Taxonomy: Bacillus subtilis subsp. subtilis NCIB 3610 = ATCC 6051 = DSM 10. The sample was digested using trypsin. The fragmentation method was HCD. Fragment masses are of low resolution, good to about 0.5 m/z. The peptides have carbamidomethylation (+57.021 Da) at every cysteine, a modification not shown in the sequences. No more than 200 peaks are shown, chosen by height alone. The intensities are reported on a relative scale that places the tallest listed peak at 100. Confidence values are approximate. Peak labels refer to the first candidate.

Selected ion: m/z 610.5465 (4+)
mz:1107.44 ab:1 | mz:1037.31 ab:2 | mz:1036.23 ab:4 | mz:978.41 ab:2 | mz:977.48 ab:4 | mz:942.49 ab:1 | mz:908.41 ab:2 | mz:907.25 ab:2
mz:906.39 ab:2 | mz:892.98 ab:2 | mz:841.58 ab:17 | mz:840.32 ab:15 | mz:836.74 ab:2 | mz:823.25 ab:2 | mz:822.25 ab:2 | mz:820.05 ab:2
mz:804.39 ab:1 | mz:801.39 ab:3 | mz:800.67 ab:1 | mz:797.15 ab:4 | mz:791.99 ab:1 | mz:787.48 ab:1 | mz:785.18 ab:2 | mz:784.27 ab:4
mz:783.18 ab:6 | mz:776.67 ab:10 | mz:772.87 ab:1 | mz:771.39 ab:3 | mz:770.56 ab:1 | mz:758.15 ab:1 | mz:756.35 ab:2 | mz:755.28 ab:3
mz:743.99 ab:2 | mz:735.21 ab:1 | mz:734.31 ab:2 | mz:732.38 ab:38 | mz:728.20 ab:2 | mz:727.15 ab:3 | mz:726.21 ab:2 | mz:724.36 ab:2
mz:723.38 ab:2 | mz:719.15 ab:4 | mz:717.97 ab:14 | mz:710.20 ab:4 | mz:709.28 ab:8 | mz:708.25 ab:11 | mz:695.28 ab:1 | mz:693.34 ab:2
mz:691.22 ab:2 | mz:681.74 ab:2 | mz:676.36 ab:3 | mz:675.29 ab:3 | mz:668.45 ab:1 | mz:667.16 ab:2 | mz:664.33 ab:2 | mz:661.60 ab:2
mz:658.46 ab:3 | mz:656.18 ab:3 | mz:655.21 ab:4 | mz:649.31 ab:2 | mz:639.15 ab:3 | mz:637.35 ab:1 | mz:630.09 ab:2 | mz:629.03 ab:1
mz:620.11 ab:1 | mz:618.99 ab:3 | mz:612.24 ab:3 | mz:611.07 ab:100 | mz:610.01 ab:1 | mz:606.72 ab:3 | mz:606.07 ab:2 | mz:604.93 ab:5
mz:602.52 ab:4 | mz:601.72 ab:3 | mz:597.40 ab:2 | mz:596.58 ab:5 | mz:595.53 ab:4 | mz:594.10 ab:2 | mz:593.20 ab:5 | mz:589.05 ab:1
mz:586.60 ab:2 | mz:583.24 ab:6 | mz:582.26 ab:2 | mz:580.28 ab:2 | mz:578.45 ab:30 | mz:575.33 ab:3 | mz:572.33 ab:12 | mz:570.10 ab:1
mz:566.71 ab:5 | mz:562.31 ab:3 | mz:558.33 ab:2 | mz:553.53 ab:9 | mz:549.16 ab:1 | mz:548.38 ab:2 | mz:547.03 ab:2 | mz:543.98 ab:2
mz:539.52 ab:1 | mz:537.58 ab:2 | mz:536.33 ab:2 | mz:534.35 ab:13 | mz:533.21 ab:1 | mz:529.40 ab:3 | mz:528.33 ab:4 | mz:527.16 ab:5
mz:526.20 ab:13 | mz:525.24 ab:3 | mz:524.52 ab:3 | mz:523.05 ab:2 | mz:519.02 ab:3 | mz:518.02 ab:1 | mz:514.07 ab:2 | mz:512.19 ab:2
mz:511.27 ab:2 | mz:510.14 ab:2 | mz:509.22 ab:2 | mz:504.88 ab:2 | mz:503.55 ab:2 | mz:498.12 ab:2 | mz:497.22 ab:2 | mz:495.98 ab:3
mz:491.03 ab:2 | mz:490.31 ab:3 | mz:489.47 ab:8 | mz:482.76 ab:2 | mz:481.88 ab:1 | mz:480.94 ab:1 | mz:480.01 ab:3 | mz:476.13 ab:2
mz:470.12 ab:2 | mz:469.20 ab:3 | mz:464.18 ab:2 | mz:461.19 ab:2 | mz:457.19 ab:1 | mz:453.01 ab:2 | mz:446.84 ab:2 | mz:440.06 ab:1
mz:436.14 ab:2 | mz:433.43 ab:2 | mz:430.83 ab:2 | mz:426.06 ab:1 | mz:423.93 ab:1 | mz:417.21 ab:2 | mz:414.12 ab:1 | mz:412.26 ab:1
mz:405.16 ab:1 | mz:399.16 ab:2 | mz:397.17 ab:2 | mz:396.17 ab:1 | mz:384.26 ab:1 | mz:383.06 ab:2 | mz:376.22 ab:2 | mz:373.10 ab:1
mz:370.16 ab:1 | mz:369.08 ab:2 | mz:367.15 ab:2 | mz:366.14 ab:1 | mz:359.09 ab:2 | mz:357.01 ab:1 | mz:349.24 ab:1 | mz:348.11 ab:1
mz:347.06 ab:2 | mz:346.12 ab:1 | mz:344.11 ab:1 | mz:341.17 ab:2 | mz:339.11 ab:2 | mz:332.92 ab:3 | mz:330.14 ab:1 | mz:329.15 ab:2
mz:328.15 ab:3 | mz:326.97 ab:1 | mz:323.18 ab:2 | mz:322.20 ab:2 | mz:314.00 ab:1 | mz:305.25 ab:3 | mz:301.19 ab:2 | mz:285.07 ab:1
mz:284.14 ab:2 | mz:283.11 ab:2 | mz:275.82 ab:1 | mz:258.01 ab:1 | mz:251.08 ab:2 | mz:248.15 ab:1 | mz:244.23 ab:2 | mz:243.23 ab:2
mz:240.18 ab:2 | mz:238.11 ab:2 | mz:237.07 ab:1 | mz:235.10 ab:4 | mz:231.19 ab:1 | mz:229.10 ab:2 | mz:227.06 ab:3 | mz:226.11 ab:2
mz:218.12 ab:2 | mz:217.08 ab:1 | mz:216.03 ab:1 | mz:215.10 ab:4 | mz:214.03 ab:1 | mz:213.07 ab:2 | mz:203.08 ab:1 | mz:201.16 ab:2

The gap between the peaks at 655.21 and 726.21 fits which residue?
The observed gap, 71.00, agrees with the residue mass of alanine (A), 71.04.

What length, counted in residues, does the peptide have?
It contains 21 residues.

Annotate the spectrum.
235.10 → y3++
469.20 → y3
526.20 → y4
527.16 → y4 isotope
593.20 → b5
594.10 → b5 isotope
595.53 → b16+++
602.52 → y11++
655.21 → y5
658.46 → b11-H2O++
708.25 → b6
726.21 → y6
783.18 → y7
784.27 → y7 isotope
840.32 → y8

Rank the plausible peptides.
LPERPDGREWPEHGGAEGFFR (secure, 99%)

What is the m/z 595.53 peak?
The signal at m/z 595.53 is annotated b16+++: the first 16 residues (LPERPDGREWPEHGGA), charge 3+.

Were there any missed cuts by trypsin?
missed=1; after R8.